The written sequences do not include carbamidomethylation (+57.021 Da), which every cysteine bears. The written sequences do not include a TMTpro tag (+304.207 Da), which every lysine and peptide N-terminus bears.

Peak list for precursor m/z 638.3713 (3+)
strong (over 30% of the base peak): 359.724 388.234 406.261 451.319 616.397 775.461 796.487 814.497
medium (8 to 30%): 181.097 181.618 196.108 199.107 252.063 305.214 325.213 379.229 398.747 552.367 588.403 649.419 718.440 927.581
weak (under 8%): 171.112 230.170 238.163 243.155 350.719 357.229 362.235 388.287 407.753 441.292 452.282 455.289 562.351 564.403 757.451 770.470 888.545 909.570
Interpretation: TPLPTIIGS(ph)PTK, near certain, 99%
Modifications: phosphorylation on S9
Molecular formula: C72[13C]14H148N15[15N]4O26P
Precursor error: -0.6 ppm
Protein's organism: Homo sapiens
Residues whose order the peaks leave open: P2-L3, P4-T5, I7-S9
Explained peaks: internal IG (171.112); internal PT-H2O (181.097); internal PT (199.107); whole tag (305.214); y3++ (325.213); y4-H3PO4++ (359.724); y5-H3PO4++ (388.234); b1 (406.261); y1 (451.319); y2 (552.367); a3 (588.403); b3 (616.397); y3 (649.419); y4-H3PO4 (718.440); y5-H3PO4 (775.461); b5-H2O (796.487); b5 (814.497); y6-H3PO4 (888.545); b6-H2O (909.570); b6 (927.581)

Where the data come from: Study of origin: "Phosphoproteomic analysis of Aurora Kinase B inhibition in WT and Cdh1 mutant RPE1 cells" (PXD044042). The sample was sourced from Homo sapiens. Digestion of the proteins employed trypsin. Peptides were fragmented with HCD and the spectra were recorded on Orbitrap Eclipse.